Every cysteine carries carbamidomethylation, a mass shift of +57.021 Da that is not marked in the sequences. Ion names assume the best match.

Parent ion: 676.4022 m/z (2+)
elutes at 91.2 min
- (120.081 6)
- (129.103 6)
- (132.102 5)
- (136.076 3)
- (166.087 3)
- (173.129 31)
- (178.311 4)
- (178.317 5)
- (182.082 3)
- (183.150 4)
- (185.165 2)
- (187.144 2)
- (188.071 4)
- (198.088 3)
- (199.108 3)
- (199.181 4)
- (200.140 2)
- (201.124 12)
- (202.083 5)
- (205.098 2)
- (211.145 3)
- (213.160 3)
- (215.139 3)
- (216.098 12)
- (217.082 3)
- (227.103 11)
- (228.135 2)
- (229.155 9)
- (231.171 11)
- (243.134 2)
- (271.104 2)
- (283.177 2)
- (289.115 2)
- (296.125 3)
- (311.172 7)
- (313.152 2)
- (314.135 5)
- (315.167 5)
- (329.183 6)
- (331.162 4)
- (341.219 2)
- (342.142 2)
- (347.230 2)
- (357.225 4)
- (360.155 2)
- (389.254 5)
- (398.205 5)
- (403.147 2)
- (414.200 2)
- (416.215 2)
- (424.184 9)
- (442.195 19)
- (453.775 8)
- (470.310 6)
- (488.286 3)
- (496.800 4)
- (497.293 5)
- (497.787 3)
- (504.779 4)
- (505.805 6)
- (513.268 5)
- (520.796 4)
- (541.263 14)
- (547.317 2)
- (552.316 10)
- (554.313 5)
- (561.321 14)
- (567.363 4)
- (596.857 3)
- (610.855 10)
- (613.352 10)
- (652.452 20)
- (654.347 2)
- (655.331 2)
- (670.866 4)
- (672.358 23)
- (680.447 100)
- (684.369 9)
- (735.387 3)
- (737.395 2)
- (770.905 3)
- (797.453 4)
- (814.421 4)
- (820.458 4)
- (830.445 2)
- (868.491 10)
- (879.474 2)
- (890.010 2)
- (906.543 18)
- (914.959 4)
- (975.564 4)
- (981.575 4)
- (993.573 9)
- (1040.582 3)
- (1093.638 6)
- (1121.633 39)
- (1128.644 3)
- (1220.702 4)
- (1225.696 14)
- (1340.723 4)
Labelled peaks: 132.102 is y1 +I | 231.171 is y2 +V | 672.358 is y6 | 201.124 is b2 +LS | 357.225 is b3 +R | 470.310 is b4 +L | 567.363 is b5 +P | 680.447 is b6 +I | 389.254 is b7^2+ +P | 906.543 is b8 +E | 453.775 is b8^2+ | 993.573 is b9 +S | 497.293 is b9^2+ | 1121.633 is b10 +Q | 561.321 is b10^2+ | 1220.702 is b11 +V | 610.855 is b11^2+ | 213.160 is y2-18 | 341.219 is y3-18 | 654.347 is y6-18 | 655.331 is y6-17 | 975.564 is b9-18 | 488.286 is b9-18^2+ | 552.316 is b10-18^2+ | 173.129 is a2 | 652.452 is a6 | 1093.638 is a10 | 183.150 is internal LP-28 | 198.088 is internal SQ-18 | 199.108 is internal PE-28 | 200.140 is internal QV-28 | 211.145 is internal LP | 216.098 is internal SQ | 217.082 is internal ES | 227.103 is internal PE | 228.135 is internal QV | 296.125 is internal PES-18 | 314.135 is internal PES | 315.167 is internal SQV | 442.195 is internal PESQ | 541.263 is internal PESQV
Suggested sequence: LSRLPIPESQVI, 0.99
Modified residues: none
Matched intensity: 65%
Bonds covered: 10 of 11
Protein match: 6-phosphogluconolactonase (PGLS, O95336)
Species: Homo sapiens
Specificity: one end was not made by the enzyme
Stretches of unproven order: L1-S2

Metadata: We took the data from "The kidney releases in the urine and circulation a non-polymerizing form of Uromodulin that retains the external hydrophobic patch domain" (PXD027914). The sample material stems from Homo sapiens. Experimental condition: method: Orbitrap Fusion Lumos, chymotrypsin digest, EThcD. Proteins were proteolysed with chymotrypsin. Fragment ions were generated by HCD.